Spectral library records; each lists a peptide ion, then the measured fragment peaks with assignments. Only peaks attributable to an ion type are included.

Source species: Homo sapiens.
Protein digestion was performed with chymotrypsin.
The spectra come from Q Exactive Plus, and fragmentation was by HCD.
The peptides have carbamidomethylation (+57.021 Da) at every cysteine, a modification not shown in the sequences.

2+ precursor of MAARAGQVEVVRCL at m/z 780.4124
203.09 32 b2
292.13 61 y2
430.22 37 b4
431.20 37 y3-NH3
634.85 77 b12^2+
646.37 54 y5
771.40 40 parent-H2O^2+
771.90 100 parent-NH3^2+
874.47 34 y7
914.45 73 b9
1013.51 46 b10
1059.55 43 y9
1112.58 31 b11
1130.59 65 y10
ID confidence: almost certain, 99%

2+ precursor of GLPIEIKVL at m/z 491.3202
132.10 16 y1
143.12 55 a2
171.11 12 b2
183.15 75 internal-LP-CO
211.14 30 internal-LP
231.17 12 y2
242.19 12 internal-IK
243.13 5 internal-IE
268.16 4 b3
340.19 32 internal-PIE
341.26 3 y3-H2O
353.22 3 internal-EIK-H2O
356.22 3 internal-IEI
359.26 15 y3
371.23 8 internal-EIK
397.26 4 y7-H2O^2+
406.27 100 y7^2+
453.27 20 internal-LPIE
470.30 21 internal-EIKV
472.35 12 y4
484.31 3 internal-IEIK
581.36 16 internal-PIEIK
583.38 18 y5-H2O
601.39 30 y5
680.43 14 internal-PIEIKV
714.47 16 y6
811.53 9 y7
ID confidence: almost certain, 99%

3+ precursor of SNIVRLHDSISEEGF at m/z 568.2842
102.06 10 imm E
110.07 5 imm H
120.08 100 imm F
166.09 89 y1
202.08 15 b2
217.08 9 internal-SE
223.11 35 y2
315.16 5 b3
346.12 4 internal-SEE
468.26 13 b8^2+
502.77 15 b9-H2O^2+
511.77 40 b9^2+
559.31 9 b10-H2O^2+
570.33 4 b5
602.82 22 b11-H2O^2+
611.83 11 b11^2+
667.34 13 b12-H2O^2+
676.35 12 b12^2+
683.42 4 b6
740.87 7 b13^2+
769.38 6 b14^2+
820.48 9 b7
935.50 9 b8
1004.53 4 b9-H2O
1022.53 5 b9
1107.62 4 a10
1135.62 8 b10
ID confidence: almost certain, 99%